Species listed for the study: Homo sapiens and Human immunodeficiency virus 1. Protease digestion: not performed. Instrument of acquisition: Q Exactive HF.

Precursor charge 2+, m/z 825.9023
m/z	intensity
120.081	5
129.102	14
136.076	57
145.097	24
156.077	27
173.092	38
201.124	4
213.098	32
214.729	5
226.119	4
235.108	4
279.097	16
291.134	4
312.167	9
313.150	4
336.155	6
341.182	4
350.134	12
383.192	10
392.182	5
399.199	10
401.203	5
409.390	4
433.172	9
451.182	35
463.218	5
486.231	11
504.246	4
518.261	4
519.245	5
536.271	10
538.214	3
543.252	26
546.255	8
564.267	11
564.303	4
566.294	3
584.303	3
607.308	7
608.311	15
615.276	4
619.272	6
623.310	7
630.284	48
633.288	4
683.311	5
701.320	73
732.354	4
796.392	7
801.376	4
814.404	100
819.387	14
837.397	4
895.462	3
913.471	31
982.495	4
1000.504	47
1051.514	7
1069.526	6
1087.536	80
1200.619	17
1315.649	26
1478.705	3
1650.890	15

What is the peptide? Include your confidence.
1) TAYDLSSVIASGSSVGH (prob. 99%)

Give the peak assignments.
  136.076 Imm-Y
  145.097 a2
  156.077 y1
  173.092 b2
  201.124 int. LS
  213.098 y2
  235.108 int. AY
  279.097 int. YD
  312.167 y3
  336.155 b3
  350.134 int. AYD
  392.182 int. YDL
  399.199 y4
  433.172 b4-H2O
  451.182 b4
  463.218 int. AYDL
  486.231 y5
  536.271 a5
  543.252 y6
  546.255 b5-H2O
  564.267 b5
  630.284 y7
  633.288 b6-H2O
  683.311 y8-H2O
  701.320 y8
  796.392 y9-H2O
  814.404 y9
  819.387 b8-H2O
  837.397 b8
  895.462 y10-H2O
  913.471 y10
  982.495 y11-H2O
  1000.504 y11
  1069.526 y12-H2O
  1087.536 y12
  1200.619 y13
  1315.649 y14
  1478.705 y15

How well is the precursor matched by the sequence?
The m/z should be 825.9021 in theory, so the error is +0.2 ppm.